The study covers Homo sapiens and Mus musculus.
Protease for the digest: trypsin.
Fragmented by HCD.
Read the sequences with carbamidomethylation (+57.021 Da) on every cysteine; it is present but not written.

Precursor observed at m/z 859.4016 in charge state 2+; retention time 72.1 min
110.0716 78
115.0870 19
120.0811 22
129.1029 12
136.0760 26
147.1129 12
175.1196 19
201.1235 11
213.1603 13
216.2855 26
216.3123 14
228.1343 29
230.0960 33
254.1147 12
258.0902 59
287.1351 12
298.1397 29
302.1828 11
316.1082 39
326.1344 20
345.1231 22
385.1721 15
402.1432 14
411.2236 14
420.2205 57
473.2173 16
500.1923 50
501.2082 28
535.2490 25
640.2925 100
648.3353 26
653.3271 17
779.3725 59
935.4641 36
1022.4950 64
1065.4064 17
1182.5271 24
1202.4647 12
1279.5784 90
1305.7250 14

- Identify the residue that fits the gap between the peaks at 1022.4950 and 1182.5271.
  The gap equals 160.0321 and corresponds to cysteine (C) with carbamidomethylation, which has a residue mass of 160.0306.

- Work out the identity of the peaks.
  175.12 y1, 420.22 y4, 535.25 y5, 648.34 y6, 779.37 y7, 935.46 y9, 1022.50 y10, 1182.53 y11, 1279.58 y12, 640.29 y12++, 326.13 b3, 298.14 a3, 213.16 VL internal, 230.10 PC-CO internal, 258.09 PC internal, 345.12 PCS internal, 402.14 PCSG internal

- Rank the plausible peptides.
  [Gln->pyro-Glu]-QDVLPCSGVMLDGTSR
Chance of being right: 99%
Other contenders: none in contention

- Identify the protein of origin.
  Alcohol dehydrogenase 6A (class V) (Adh6a, E9Q5Z6, Mus musculus), residues 115 to 130.

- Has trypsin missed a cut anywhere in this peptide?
  None present.